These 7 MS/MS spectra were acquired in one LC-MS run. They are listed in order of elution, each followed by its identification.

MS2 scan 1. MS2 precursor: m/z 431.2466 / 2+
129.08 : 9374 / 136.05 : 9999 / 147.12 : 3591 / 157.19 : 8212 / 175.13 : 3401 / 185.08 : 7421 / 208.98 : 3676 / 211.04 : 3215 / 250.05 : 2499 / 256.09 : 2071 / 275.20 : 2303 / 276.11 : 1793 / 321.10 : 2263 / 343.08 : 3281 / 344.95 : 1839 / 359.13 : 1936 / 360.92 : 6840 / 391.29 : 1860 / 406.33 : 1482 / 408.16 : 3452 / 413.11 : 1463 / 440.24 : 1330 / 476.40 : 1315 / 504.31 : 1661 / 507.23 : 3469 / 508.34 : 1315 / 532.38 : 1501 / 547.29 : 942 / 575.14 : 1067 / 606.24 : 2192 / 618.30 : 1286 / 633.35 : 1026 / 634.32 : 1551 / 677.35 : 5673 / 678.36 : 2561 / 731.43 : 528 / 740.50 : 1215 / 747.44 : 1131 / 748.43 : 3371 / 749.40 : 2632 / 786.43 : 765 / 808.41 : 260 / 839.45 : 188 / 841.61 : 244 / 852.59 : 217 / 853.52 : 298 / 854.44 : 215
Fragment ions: 129.08 y1-H2O, 147.12 y1, 157.19 a2, 185.08 b2, 250.05 y2, 256.09 b3, 321.10 y3, 408.16 y4, 507.23 y5, 508.34 y5 M+1, 606.24 y6, 677.35 y7, 678.36 y7 M+1, 731.43 y8-NH3, 748.43 y8
Sequence: LAAVVSACK 90%

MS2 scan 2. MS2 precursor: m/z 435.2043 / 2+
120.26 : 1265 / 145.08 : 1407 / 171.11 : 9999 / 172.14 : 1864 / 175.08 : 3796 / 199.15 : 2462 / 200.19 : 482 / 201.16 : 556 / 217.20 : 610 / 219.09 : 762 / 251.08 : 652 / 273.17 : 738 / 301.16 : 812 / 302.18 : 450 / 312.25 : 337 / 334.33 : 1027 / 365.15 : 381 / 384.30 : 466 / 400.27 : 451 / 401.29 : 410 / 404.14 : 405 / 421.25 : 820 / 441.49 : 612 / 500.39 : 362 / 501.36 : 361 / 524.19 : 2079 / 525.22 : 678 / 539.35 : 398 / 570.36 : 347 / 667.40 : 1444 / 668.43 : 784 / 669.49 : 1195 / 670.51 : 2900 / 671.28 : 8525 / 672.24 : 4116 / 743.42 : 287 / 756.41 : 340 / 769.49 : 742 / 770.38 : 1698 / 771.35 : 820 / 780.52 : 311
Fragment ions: 120.26 imm(F), 171.11 a2, 175.08 y1, 199.15 b2, 273.17 y2-NH3, 404.14 y3-NH3, 421.25 y3, 524.19 y4, 525.22 y4 M+1, 671.28 y5, 672.24 y5 M+1, 770.38 y6, 771.35 y6 M+1
Sequence: VVFCMDR 90%

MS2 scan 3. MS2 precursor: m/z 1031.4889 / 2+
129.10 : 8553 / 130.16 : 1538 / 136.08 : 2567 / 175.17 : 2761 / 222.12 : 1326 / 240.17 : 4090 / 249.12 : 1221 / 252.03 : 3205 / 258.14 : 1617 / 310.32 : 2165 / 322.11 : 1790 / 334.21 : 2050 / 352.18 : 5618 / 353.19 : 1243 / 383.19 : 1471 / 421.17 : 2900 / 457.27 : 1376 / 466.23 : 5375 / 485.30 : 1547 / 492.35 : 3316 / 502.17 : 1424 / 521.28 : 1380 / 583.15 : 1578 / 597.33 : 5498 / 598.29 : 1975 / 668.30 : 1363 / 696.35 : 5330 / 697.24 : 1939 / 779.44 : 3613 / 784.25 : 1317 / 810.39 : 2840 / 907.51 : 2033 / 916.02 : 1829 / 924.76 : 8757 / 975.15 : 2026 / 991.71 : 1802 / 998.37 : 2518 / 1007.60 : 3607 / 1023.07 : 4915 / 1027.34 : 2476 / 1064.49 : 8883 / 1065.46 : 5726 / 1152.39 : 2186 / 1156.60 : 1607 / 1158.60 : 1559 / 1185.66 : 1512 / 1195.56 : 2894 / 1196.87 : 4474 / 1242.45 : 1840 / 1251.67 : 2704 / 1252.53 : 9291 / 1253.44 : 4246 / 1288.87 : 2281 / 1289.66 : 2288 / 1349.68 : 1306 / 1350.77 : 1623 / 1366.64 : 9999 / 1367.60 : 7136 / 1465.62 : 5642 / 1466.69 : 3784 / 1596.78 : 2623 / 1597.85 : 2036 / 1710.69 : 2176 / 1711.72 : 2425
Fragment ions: 175.17 y1, 322.11 y2, 334.21 b3-H2O, 352.18 b3, 353.19 b3 M+1, 466.23 b4, 492.35 y4, 597.33 b5, 668.30 a6, 696.35 b6, 697.24 b6 M+1, 779.44 y7, 810.39 b7, 924.76 y17++, 975.15 y18++, 998.37 b9, 1007.60 y9, 1064.49 y10, 1065.46 y10 M+1, 1152.39 b11, 1195.56 y11, 1252.53 y12, 1253.44 y12 M+1, 1349.68 y13-NH3, 1366.64 y13, 1367.60 y13 M+1, 1465.62 y14, 1466.69 y14 M+1, 1596.78 y15, 1597.85 y15 M+1, 1710.69 y16, 1711.72 y16 M+1
Sequence: LTHNMVNGMGPMGTEGLFR 99%

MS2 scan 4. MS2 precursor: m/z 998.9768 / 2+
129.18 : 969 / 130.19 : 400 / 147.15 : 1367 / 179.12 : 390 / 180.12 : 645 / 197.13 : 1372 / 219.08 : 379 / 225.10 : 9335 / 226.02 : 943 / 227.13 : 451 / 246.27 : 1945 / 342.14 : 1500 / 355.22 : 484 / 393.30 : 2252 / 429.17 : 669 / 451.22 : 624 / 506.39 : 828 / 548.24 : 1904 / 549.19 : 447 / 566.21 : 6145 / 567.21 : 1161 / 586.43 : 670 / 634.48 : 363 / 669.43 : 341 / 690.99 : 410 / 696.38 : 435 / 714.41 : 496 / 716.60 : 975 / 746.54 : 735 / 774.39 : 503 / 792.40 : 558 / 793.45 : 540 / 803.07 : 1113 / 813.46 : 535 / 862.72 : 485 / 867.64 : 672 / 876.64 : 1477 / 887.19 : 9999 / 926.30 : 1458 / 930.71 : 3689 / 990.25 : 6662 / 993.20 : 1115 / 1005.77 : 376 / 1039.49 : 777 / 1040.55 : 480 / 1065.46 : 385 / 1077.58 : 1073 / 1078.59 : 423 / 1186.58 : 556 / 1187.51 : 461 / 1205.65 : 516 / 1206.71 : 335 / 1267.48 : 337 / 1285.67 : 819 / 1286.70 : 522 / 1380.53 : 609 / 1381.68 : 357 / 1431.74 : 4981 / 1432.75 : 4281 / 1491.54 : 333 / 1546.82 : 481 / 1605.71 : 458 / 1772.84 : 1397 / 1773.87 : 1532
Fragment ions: 129.18 y1-H2O, 147.15 y1, 197.13 a2, 225.10 b2, 246.27 y2, 393.30 y3, 451.22 b4, 506.39 y4, 548.24 b5-H2O, 566.21 b5, 567.21 b5 M+1, 716.60 y12++, 774.39 b7-H2O, 792.40 b7, 803.07 b14++, 876.64 b15++, 887.19 y15++, 926.30 b16++, 930.71 y16++, 990.25 prec-H2O++, 1065.46 b9-H2O, 1077.58 y9, 1078.59 y9 M+1, 1205.65 y10, 1206.71 y10 M+1, 1431.74 y12, 1432.75 y12 M+1, 1491.54 b13, 1546.82 y13, 1772.84 y15, 1773.87 y15 M+1
Sequence: HSPEDPEKYSCFALFVK 90%

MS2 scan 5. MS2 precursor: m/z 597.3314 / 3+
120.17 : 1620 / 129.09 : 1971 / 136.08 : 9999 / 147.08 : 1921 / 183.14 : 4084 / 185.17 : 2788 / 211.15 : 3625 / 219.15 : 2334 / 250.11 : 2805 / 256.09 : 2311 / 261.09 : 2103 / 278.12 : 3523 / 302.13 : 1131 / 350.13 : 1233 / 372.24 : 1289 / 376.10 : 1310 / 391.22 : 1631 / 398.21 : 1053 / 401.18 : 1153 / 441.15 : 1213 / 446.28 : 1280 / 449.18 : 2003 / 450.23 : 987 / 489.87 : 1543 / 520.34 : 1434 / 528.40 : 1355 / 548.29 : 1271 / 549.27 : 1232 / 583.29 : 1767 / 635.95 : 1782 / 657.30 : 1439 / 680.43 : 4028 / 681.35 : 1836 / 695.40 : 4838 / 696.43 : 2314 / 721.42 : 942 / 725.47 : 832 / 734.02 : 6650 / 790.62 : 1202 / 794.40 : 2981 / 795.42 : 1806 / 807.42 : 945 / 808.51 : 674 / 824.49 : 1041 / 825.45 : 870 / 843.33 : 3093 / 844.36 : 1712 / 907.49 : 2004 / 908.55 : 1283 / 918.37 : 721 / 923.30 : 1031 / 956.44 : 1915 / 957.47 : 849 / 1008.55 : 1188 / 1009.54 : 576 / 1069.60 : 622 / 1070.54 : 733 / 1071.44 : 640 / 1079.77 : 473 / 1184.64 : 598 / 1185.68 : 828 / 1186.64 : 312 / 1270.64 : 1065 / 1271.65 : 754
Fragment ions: 183.14 a2, 211.15 b2, 391.22 y3, 489.87 y12+++, 520.34 b5, 528.40 y4, 635.95 y10++, 657.30 y5, 721.42 b7, 734.02 y12++, 790.62 y13++, 843.33 y6, 844.36 y6 M+1, 956.44 y7, 957.47 y7 M+1, 1069.60 y8, 1270.64 y10, 1271.65 y10 M+1
Sequence: IPLPVSNILWEHCIR 90%

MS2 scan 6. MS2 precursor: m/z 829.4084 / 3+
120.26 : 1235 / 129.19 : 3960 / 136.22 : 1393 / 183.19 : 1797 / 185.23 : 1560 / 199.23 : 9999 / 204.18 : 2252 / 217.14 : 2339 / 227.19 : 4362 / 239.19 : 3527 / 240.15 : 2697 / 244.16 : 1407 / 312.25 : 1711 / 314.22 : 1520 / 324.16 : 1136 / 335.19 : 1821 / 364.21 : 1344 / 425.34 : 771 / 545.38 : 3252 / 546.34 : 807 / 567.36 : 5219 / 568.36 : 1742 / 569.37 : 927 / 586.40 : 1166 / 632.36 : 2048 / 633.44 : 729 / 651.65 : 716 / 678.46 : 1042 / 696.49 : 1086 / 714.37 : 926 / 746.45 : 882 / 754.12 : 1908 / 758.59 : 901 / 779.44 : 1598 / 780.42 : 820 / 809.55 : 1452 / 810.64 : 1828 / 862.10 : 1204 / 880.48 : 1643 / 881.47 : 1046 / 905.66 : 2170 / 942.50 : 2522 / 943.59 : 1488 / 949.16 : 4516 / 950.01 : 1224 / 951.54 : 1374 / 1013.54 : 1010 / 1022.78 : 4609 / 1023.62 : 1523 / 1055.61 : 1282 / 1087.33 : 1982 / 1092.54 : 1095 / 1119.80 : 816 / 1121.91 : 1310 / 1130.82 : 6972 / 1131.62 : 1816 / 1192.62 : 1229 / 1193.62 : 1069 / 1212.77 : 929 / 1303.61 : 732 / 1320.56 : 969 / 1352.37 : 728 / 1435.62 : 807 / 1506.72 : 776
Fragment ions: 129.19 y1-H2O, 136.22 imm(Y), 199.23 a2, 204.18 y2, 227.19 b2, 314.22 b3, 335.19 y3, 425.34 b4-H2O, 545.38 y5, 546.34 y5 M+1, 632.36 y6, 633.44 y6 M+1, 746.45 b7-H2O, 754.12 y13++ or y20+++, 779.44 y7, 780.42 y7 M+1, 810.64 y14++, 862.10 y15++, 905.66 y16++, 942.50 y8, 943.59 y8 M+1, 949.16 y17++, 1013.54 y18-H2O++, 1022.78 y18++, 1055.61 y9, 1087.33 y19++, 1130.82 y20++, 1192.62 y10, 1193.62 y10 M+1, 1303.61 y11-NH3, 1320.56 y11, 1435.62 y12, 1506.72 y13
Sequence: LLSEFSSCLADQHLYFSPLMGK 90%

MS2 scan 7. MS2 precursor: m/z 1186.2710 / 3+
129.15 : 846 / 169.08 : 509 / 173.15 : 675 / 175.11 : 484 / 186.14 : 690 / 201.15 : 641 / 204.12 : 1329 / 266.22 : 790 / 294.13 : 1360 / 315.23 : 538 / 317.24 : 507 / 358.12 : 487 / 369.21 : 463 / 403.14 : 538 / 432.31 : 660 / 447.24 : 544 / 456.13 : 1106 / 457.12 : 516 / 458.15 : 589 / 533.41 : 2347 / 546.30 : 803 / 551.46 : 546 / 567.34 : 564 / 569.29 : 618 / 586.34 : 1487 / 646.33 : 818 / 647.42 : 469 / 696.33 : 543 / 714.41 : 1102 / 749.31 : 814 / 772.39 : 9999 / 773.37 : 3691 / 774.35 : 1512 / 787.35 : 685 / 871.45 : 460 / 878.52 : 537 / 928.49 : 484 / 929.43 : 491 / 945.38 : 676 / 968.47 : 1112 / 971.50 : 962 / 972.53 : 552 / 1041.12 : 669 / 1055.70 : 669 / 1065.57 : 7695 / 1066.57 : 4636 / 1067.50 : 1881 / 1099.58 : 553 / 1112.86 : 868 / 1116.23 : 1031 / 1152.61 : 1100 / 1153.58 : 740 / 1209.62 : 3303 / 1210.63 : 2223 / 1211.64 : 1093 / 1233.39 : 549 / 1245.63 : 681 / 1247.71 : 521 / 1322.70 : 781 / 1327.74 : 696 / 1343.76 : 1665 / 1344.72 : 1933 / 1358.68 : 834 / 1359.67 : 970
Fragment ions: 129.15 y1-H2O, 173.15 a2, 186.14 y2-H2O, 201.15 b2, 204.12 y2, 317.24 y3, 403.14 b4, 432.31 y4, 533.41 y10++, 546.30 y5, 646.33 b6, 772.39 y7, 773.37 y7 M+1, 929.43 y18++, 968.47 y9, 971.50 y28+++, 1065.57 y10, 1066.57 y10 M+1, 1152.61 y11, 1153.58 y11 M+1, 1209.62 y12, 1210.63 y12 M+1, 1245.63 b11, 1322.70 y13, 1343.76 b26++, 1358.68 b12
Sequence: SICVDQNKPLFITAGLDSFGQIGSPPVPENDIGK 90%

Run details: Organism of origin: Homo sapiens. The study asks whether the two splice isoforms of CDC42, the ubiquitous (CDC42u) and the brain isoform (CDC42b), bind different partners. GFP-tagged constitutively active forms of each isoform, and a GFP-only control, were expressed in HEK cells and pulled down with GFP-Trap beads. Co-precipitated proteins were identified by LC-MS/MS with 4 replicates per condition. The protease used was trypsin. Instrument: Orbitrap Fusion, HCD. Fragment masses are of low resolution, good to about 0.5 m/z.